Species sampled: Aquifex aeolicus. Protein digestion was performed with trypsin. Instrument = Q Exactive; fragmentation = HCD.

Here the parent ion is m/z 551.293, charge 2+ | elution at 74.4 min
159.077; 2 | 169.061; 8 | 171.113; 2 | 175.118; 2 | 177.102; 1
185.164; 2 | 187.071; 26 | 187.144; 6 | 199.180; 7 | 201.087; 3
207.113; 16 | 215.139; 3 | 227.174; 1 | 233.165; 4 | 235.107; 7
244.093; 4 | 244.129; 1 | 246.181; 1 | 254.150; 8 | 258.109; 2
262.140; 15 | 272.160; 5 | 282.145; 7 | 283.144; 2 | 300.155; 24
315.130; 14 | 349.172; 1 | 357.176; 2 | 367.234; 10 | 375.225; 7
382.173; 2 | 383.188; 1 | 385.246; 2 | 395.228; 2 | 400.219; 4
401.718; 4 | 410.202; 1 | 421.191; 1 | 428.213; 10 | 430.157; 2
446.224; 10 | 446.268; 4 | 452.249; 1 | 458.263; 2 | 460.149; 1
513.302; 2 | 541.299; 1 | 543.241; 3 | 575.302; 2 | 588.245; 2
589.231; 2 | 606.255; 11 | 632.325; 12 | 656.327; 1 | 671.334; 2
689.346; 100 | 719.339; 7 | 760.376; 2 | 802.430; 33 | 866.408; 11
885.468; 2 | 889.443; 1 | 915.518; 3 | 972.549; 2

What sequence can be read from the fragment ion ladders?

Precursor: m/z 551.293; charge: 2+; neutral mass: 1100.571 Da.

Here is the y series, read from the C-terminus and starting from water plus a proton (19.018):
y2 262.140: +243.122 = possibly D + K, or R + S (order not shown)
y3 375.225: +113.085 = L/I
y5 575.302: +200.077 = possibly A + E (order not shown)
y6 632.325: +57.023 = G
y7 689.346: +57.021 = G
y8 802.430: +113.084 = L/I
y9 915.518: +113.088 = L/I
Intact peptide (MH+) less the final y ion: 186.06 = possibly W, or A + D, or E + G (order not shown)

In the b series, reading runs from the N-terminus and begins at a proton (1.007):
b(n) 187.071: +186.064 = possibly W, or A + D, or E + G (order not shown)
b(n) 300.155: +113.084 = L/I
b(n) 656.327: +356.172 = residues not identified by this step

Between the cleavages of b 656.327 and y 575.302, by the precursor mass: 129.04 = E
Between the cleavages of b 656.327 and y 375.225, by the precursor mass: 71.03 = A

From these steps alone: [186.064]LLGGEAL[243.122]. L is written for L/I.

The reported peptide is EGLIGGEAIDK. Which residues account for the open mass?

186.064 Da is EG, whose residues add up to 186.064.
243.122 Da is DK, whose residues add up to 243.122.
The peptide's calculated mass is 1100.571 Da.

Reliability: 0.99
Fragment annotation: 159.077 -> a(2), 169.061 -> b(2)-18, 171.113 -> GL internal, 187.071 -> b(2), 199.180 -> LI-28 internal, 201.087 -> EA internal, 227.174 -> LI internal, 244.093 -> GGE internal, 244.129 -> y(2)-18, 258.109 -> GEA internal, 262.140 -> y(2), 272.160 -> a(3), 282.145 -> b(3)-18, 300.155 -> b(3), 315.130 -> GGEA internal, 357.176 -> IGGE internal, 375.225 -> y(3), 395.228 -> b(4)-18, 401.718 -> y(8)(2+), 452.249 -> b(5)-18, 458.263 -> y(9)(2+), 575.302 -> y(5), 632.325 -> y(6), 656.327 -> b(7), 671.334 -> y(7)-18, 689.346 -> y(7), 802.430 -> y(8), 915.518 -> y(9)